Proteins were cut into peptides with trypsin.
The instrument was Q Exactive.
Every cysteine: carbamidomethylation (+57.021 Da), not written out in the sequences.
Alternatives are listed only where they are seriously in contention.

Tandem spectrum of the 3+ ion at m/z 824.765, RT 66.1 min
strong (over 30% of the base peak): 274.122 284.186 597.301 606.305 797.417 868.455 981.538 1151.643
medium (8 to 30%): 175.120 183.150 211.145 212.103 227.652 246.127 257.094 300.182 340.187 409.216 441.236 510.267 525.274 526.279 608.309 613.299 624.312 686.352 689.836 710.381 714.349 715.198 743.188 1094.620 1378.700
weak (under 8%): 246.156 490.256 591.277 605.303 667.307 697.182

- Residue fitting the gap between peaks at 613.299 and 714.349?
  They sit 101.050 apart, and that matches threonine (T) (residue mass 101.048).

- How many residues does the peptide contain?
  Peptide length = 23 residues.

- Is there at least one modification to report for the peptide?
  No, there is none to report.

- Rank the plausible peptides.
  ICPIETPEGPNIGLIASLSTYAR 0.99

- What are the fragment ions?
  * 175.12 = y1
* 183.15 = int(PI-CO)
* 211.15 = int(PI)
* 212.10 = int(PN)
* 246.13 = a2
* 246.16 = y2
* 274.12 = b2
* 340.19 = int(PIE)
* 409.22 = y3
* 441.24 = int(PIET)
* 510.27 = y4
* 597.30 = y5
* 613.30 = b5
* 686.35 = a6
* 710.38 = y6
* 714.35 = b6
* 797.42 = y7
* 868.46 = y8
* 981.54 = y9
* 1094.62 = y10
* 1151.64 = y11

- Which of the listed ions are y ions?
  y1, y2, y3, y4, y5, y6, y7, y8, y9, y10 and y11.

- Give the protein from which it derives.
  DNA-directed RNA polymerase subunit beta (rpoB, Q1D7U3), residues 580 to 602.